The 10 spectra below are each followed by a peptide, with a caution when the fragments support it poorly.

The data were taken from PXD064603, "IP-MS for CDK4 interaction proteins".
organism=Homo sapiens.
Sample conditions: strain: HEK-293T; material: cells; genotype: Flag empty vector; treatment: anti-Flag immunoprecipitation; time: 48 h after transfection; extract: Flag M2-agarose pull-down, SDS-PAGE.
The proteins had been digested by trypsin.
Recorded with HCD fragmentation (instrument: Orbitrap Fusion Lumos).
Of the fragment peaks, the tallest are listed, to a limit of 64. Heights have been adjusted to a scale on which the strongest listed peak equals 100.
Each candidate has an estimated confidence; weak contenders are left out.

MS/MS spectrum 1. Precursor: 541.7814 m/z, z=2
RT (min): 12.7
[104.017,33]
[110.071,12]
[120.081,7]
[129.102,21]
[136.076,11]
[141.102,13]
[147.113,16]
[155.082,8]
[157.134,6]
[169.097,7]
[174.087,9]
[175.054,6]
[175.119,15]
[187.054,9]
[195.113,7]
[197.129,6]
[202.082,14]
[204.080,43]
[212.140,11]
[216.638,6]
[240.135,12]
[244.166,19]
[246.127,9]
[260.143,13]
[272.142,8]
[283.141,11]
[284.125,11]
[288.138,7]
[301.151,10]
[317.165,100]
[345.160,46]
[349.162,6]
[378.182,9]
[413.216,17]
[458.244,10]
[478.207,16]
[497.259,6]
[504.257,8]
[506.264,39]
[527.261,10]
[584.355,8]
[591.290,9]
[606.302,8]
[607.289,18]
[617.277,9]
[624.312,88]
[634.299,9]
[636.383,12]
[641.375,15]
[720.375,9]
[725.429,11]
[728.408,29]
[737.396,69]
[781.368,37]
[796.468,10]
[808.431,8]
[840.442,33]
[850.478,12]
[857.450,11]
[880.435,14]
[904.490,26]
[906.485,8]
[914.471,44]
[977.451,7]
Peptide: APGESGPQLAR
Match confidence: 99%
Monoisotopic mass: 1081.5516 Da; Source protein: APC membrane recruitment protein 1 (AMER1, Q5JTC6); Protein positions: 1012-1022
Peak annotations:
a2: 141.102
b2: 169.097
y1: 175.119
y10-H2O++: 497.259
y10++: 506.264
y5: 584.355
y6: 641.375
y7: 728.408
y8: 857.450
y9: 914.471

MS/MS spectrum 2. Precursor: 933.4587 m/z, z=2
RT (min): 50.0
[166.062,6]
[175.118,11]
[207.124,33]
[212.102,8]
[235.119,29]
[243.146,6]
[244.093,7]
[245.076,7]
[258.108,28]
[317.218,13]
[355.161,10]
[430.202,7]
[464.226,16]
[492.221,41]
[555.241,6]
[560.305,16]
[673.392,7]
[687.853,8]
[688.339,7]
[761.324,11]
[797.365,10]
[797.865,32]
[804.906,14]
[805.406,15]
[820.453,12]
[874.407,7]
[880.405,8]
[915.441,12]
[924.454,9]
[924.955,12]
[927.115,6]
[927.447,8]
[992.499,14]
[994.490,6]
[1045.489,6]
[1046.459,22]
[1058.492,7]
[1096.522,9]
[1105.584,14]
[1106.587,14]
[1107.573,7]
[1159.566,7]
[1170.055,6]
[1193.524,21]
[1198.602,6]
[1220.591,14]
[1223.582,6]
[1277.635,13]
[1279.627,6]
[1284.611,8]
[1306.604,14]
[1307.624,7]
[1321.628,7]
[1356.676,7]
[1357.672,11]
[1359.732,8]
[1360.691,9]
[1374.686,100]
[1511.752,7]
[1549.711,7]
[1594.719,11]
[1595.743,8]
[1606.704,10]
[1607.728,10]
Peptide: [Formyl]-SAAPHPGDIGDFINEGLK
Match confidence: 45%
Close rivals: S[Formyl]AAPHPGDIGDFINEGLK (35%)
Peak annotations (best match):
int PH-CO: 207.124
int PH: 235.119
int NE: 244.093
b3: 258.108
y3: 317.218
b4: 355.161
a5: 464.226
b5: 492.221
int PGDIGD: 555.241
y5: 560.305
y6: 673.392
y13++: 687.853
b8: 761.324
y15++: 804.906
y15++ 13C: 805.406
y7: 820.453
b9: 874.407
p-H2O++: 924.454
p-NH3++: 924.955
y9: 992.499
b11: 1046.459
y10: 1105.584
y10 13C: 1106.587
b12: 1193.524
y12: 1277.635
b13: 1306.604
y13-H2O: 1356.676
y13-NH3: 1357.672
y13: 1374.686
y14: 1511.752
b15: 1549.711
b16: 1606.704

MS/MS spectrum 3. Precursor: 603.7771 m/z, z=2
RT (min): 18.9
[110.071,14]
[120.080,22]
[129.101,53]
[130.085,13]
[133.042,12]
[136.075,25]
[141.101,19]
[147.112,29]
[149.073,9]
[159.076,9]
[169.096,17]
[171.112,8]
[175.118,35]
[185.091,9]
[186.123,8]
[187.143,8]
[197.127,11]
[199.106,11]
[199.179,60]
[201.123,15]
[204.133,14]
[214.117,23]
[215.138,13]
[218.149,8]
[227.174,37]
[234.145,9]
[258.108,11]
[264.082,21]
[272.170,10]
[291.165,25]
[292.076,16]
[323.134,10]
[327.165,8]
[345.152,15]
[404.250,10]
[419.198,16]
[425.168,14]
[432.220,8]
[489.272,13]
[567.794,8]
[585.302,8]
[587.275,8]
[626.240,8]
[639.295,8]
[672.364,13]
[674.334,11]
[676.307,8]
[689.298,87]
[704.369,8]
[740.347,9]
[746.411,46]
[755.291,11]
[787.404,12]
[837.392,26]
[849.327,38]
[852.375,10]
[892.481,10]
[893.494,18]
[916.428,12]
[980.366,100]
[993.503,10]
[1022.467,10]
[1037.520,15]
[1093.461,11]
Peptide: unassigned

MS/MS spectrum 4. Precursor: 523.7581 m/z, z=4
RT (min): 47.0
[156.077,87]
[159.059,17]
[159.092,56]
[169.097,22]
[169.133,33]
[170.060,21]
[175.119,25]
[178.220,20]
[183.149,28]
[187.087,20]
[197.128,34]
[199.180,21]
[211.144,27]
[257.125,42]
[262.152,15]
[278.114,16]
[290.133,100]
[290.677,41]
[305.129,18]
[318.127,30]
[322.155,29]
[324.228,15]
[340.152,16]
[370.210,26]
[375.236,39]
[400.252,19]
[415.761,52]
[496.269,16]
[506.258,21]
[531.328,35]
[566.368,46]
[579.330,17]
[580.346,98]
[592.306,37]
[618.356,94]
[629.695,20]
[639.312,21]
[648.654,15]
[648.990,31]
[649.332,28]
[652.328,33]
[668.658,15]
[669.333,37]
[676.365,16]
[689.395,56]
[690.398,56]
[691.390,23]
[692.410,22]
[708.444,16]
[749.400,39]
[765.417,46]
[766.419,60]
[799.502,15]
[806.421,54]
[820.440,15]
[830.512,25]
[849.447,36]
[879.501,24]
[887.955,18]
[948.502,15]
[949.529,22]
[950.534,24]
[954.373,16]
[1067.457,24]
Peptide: MWYNFDHNYLKPLLTH
Match confidence: 99%
Monoisotopic mass: 2091.0037 Da; Source protein: Sodium/hydrogen exchanger 6 (SLC9A6, Q92581); Protein positions: 569-584
Peak annotations:
y1: 156.077
imm W: 159.092
y2: 257.125
a2: 290.133
y5++: 290.677
b2: 318.127
int PLL: 324.228
y3: 370.210
y5: 580.346
y14+++: 592.306
y10++: 618.356
y6: 708.444
y12++: 749.400
y13++: 806.421
y14++: 887.955

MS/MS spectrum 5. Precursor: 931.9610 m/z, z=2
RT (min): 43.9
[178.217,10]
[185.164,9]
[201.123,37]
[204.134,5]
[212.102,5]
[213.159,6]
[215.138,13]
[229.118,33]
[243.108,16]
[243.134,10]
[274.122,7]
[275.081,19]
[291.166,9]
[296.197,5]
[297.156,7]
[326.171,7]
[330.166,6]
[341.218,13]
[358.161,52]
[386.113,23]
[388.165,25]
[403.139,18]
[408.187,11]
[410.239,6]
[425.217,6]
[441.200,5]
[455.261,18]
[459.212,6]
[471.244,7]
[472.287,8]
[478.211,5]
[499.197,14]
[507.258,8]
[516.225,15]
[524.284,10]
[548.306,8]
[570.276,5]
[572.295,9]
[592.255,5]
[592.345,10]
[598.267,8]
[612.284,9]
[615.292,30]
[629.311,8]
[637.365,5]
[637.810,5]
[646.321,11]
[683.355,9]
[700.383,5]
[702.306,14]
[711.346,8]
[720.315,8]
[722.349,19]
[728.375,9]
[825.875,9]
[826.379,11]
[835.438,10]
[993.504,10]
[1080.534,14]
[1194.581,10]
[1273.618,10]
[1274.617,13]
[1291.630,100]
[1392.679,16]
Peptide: DLELTPNSGTLC[Propionamide]GSLSGK
Match confidence: 90%
Monoisotopic mass: 1861.9091 Da; Source protein: MAGUK p55 subfamily member 2 (MPP2, Q14168); Protein positions: 323-340
Peak annotations:
a2: 201.123
y2: 204.134
int PN: 212.102
int LT: 215.138
b2: 229.118
int LE: 243.134
y3: 291.166
a3: 330.166
b3: 358.161
b4: 471.244
y6: 548.306
b5: 572.295
y13-NH3++: 637.810
y13++: 646.321
y7: 722.349
y8: 835.438
y10: 993.504
y11: 1080.534
y12: 1194.581
y13-H2O: 1273.618
y13-NH3: 1274.617
y13: 1291.630
y14: 1392.679

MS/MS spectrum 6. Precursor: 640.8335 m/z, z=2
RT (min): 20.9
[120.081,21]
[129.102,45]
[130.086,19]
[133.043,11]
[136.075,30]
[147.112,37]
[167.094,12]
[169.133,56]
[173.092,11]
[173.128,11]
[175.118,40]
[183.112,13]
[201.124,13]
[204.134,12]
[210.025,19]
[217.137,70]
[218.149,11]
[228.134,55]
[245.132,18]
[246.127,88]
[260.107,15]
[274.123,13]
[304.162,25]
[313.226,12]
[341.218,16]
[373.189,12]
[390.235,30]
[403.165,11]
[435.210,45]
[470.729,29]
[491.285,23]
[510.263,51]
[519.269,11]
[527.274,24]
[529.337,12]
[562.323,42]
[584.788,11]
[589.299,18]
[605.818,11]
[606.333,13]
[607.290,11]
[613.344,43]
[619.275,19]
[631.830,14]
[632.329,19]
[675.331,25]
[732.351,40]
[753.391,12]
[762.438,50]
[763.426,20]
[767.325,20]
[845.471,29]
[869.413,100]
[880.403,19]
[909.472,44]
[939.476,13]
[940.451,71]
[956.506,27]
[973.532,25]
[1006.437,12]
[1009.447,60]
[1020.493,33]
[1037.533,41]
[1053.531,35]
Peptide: AGVLAHLE[Carbamidomethyl]EER
Match confidence: 25%
Close rivals: AGVLAHLEE[Carbamidomethyl]ER (25%); AGVLAH[Carbamidomethyl]LEEER (20%)
Peak annotations (best match):
y1: 175.118
b3: 228.134
y2: 304.162
a4: 313.226
b4: 341.218
y6++: 435.210
y7++: 470.729
y8++: 527.274
y4: 619.275
p-H2O++: 631.830
p-NH3++: 632.329
y5: 732.351
y6: 869.413
y7: 940.451
y8: 1053.531

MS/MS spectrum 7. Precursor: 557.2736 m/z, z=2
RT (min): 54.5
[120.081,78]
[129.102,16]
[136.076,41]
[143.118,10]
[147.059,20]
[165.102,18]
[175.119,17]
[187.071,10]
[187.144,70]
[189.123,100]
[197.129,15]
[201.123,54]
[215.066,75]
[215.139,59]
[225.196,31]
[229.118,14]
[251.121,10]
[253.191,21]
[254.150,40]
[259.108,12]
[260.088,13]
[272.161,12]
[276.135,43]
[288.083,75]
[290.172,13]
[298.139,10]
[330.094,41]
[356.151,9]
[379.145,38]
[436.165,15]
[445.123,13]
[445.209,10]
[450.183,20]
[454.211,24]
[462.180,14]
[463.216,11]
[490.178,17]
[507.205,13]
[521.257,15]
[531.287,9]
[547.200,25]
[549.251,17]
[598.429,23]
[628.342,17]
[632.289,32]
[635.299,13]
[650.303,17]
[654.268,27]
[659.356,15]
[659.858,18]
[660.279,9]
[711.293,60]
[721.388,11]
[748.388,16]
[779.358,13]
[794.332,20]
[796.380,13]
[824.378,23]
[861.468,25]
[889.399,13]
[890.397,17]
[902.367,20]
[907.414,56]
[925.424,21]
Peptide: FQC[Propionamide]GFGLTIG
Match confidence: 70%
Peak annotations:
imm F: 120.081
y2: 189.123
b2-NH3: 259.108
y3-H2O: 272.161
b2: 276.135
y3: 290.172
int C[Propionamide]GF: 379.145
int C[Propionamide]GFG: 436.165
b3: 450.183
b4-NH3: 490.178
b4: 507.205
b5: 654.268
b6: 711.293
a7: 796.380
b7: 824.378
b8-H2O: 907.414
b8: 925.424

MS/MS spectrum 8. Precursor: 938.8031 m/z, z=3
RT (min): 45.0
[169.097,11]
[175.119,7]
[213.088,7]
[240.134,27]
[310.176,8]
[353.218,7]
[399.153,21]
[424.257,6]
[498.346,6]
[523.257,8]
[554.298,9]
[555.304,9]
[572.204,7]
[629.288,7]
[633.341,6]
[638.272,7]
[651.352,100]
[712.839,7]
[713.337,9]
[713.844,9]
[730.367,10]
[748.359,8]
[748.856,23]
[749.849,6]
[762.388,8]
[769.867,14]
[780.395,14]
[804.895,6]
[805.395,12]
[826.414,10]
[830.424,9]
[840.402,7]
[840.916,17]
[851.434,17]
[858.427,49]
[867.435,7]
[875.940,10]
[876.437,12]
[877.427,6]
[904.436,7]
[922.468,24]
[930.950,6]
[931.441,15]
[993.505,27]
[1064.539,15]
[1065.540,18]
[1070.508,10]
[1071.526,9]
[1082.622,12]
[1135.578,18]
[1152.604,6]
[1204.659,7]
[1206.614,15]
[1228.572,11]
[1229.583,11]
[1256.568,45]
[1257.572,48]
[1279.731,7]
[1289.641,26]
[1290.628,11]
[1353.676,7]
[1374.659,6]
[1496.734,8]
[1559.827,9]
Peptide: R[Methyl]C[Carbamidomethyl]GTLGAQPDGEPAALAAAAAAEPPFYK
Match confidence: 80%
Peak annotations:
int PA: 169.097
int PD: 213.088
int PAA: 240.134
y2: 310.176
int PAAL: 353.218
int PDGE: 399.153
int PAALA: 424.257
y4: 554.298
y5: 651.352
b14++: 712.839
b7-NH3: 713.337
b7: 730.367
b15++: 748.359
y6-H2O: 762.388
y6: 780.395
b16++: 804.895
y7: 851.434
b8: 858.427
b18++: 875.940
b18++ 13C: 876.437
y8: 922.468
y9: 993.505
y10: 1064.539
y10 13C: 1065.540
b10: 1070.508
y11: 1135.578
y12: 1206.614
a12: 1228.572
a12 13C: 1229.583
b12: 1256.568
b12 13C: 1257.572

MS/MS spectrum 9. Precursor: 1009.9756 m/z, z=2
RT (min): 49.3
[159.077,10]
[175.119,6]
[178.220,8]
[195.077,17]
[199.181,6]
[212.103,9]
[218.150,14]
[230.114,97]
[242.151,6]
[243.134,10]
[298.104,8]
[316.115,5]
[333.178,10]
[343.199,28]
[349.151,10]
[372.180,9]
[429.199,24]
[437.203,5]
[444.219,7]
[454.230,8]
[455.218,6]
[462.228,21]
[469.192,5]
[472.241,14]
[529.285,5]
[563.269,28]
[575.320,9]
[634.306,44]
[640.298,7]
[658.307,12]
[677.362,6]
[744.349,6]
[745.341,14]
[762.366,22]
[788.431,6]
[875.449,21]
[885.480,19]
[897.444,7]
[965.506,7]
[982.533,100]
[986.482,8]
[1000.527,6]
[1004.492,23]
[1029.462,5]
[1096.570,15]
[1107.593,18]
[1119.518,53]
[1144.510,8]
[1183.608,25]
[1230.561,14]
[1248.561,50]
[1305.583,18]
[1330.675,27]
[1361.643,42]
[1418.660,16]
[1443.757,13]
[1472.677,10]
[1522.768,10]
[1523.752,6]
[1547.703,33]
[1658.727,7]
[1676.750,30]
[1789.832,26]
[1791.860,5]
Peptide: TQLEE[Carbamidomethyl]LEDELQATEDAK
Match confidence: 75%
Peak annotations:
b2-H2O: 212.103
y2: 218.150
b2: 230.114
int QL: 242.151
int LE: 243.134
int EE[Carbamidomethyl]-H2O: 298.104
int EE[Carbamidomethyl]: 316.115
y3: 333.178
b3: 343.199
int LEE[Carbamidomethyl]: 429.199
b4-H2O: 454.230
b4-NH3: 455.218
b4: 472.241
y5: 563.269
y6: 634.306
b5-H2O: 640.298
b5: 658.307
y7-H2O: 744.349
y7-NH3: 745.341
y7: 762.366
y8: 875.449
y9-H2O: 986.482
y9: 1004.492
y10: 1119.518
b9: 1144.510
y11-H2O: 1230.561
y11: 1248.561
y12: 1361.643
y13: 1547.703
y14: 1676.750
y15: 1789.832

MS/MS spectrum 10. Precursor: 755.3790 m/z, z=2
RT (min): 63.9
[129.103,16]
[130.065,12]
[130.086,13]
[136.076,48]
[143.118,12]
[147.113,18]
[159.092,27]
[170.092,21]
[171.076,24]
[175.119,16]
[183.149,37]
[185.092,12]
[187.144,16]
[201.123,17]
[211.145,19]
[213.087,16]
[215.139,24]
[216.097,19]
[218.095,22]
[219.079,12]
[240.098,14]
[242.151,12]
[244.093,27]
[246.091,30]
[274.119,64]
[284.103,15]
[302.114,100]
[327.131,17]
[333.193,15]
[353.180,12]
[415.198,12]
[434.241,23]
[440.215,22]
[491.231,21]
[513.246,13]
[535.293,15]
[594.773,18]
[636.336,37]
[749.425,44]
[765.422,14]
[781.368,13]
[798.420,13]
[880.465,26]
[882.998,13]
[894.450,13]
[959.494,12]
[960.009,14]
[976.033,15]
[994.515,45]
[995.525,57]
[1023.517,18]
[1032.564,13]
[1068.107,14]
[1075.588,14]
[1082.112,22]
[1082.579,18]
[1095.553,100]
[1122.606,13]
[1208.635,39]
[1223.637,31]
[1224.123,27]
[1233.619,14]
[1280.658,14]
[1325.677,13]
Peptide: DWITNMITTC[Propionamide]LK
Match confidence: 75%
Peak annotations:
y1-H2O: 129.103
y1-NH3: 130.086
y1: 147.113
imm W: 159.092
a2: 274.119
b2-H2O: 284.103
b2: 302.114
b3: 415.198
y3: 434.241
y4: 535.293
y5: 636.336
y6: 749.425
y7: 880.465
y8: 994.515
y9: 1095.553
y10: 1208.635